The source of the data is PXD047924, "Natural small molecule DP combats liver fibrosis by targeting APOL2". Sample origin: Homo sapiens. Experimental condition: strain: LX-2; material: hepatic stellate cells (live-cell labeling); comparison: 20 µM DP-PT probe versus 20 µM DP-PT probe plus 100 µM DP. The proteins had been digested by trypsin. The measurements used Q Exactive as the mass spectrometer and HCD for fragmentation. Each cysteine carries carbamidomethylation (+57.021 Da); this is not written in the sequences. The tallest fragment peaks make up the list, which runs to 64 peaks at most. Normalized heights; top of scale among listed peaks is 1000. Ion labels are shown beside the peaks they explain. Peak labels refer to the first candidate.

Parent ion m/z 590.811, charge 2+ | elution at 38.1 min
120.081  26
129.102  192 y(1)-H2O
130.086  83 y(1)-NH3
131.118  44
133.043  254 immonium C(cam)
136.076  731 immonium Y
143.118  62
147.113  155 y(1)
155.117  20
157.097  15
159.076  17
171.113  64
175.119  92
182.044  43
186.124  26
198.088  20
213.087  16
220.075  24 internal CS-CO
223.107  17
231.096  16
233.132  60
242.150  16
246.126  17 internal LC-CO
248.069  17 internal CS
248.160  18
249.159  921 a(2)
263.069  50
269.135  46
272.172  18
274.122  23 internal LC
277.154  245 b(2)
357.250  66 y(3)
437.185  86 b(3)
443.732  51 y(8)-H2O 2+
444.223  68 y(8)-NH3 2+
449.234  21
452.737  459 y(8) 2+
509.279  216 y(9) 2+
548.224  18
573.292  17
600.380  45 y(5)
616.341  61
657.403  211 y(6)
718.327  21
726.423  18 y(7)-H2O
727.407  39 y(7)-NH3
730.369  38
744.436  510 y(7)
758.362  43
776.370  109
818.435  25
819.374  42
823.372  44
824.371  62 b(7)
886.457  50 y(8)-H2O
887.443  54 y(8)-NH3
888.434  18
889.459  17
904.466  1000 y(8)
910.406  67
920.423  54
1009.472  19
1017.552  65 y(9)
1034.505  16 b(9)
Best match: YLCSGSRPLK
Probability correct: 99%
Chemical formula: C51H85N15O15S; Theoretical neutral mass: 1179.6070 Da; Share of listed intensity explained: 81%; From protein: Keratin-associated protein 24-1 (KRTAP24-1, Q3LI83); Residues: 243-252; Order taken from the database: S6-R7, P8-L9